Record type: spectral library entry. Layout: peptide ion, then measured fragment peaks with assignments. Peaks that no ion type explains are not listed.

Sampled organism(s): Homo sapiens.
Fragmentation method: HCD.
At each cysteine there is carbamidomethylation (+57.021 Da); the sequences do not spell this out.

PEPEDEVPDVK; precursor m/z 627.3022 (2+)
[129.103, 37%] [y1-H2O]
[130.087, 11%] [y1-NH3]
[147.114, 19%] [y1]
[199.109, 100%] [a2]
[213.088, 16%] [internal PD]
[227.104, 70%] [b2]
[228.172, 6%] [y2-H2O]
[245.080, 3%] [internal ED]
[246.183, 94%] [y2]
[312.157, 12%] [internal VPD]
[324.159, 4%] [b3]
[342.132, 32%] [internal PED]
[344.147, 5%] [internal DEV]
[440.255, 5%] [y4-H2O]
[458.264, 88%] [y4]
[471.175, 22%] [internal EPED]
[557.333, 14%] [y5]
[570.246, 32%] [internal PEDEV]
[686.373, 5%] [y6]
[801.400, 20%] [y7]
[1027.504, 52%] [y9]
ID confidence: 99%

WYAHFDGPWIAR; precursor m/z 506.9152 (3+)
[110.072, 68%] [Imm-H]
[120.081, 64%] [Imm-F]
[136.076, 16%] [Imm-Y]
[159.092, 100%] [Imm-W]
[175.119, 45%] [y1]
[209.103, 33%] [internal AH]
[246.157, 56%] [y2]
[285.135, 17%] [internal HF]
[321.690, 21%] [y5++]
[322.156, 9%] [a2]
[359.240, 96%] [y3]
[372.168, 23%] [internal YAH]
[545.319, 64%] [y4]
[549.781, 38%] [y9++]
[642.368, 18%] [y5]
[666.827, 18%] [y11++]
[699.392, 61%] [y6]
[814.417, 29%] [y7]
[961.485, 46%] [y8]
ID confidence: 99%